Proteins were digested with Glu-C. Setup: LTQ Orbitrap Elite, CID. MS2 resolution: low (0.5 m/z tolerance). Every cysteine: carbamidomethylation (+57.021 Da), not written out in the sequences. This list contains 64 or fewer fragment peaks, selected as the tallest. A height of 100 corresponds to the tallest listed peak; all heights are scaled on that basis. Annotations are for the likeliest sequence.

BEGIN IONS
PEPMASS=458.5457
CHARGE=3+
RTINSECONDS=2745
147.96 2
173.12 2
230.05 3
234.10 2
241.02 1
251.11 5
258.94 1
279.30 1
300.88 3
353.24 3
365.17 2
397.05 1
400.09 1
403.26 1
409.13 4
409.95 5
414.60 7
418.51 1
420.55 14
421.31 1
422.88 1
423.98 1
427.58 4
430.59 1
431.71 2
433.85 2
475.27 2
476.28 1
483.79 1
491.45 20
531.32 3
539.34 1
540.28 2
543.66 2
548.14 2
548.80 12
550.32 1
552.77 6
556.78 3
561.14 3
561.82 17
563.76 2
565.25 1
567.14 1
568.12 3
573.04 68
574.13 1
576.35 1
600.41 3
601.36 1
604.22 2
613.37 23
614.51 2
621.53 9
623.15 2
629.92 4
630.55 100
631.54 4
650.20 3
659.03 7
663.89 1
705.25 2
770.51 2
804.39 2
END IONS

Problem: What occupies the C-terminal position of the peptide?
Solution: Glutamate, written E.

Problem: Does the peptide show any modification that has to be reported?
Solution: No, none.

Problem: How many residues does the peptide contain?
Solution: 12 residues.

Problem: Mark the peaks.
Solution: y1 147.96; y6 705.25; y6++ 353.24; y8++ 491.45; y9++ 573.04; y10++ 630.55; y10+++ 420.55; y11++ 659.03; b3 230.05; y10-H2O++ 621.53

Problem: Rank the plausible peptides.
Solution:
1. GGDYYLGKKEDE - 99%

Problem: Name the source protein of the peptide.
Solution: Ribonucleoside-diphosphate reductase small chain (suc22, P36603), residues 52 to 63.

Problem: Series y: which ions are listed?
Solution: y1, y6, y8, y9, y10 and y11.

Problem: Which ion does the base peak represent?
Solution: Ion: y10++. m/z: 630.55. Corresponds to the last 10 residues (DYYLGKKEDE), charge 2+.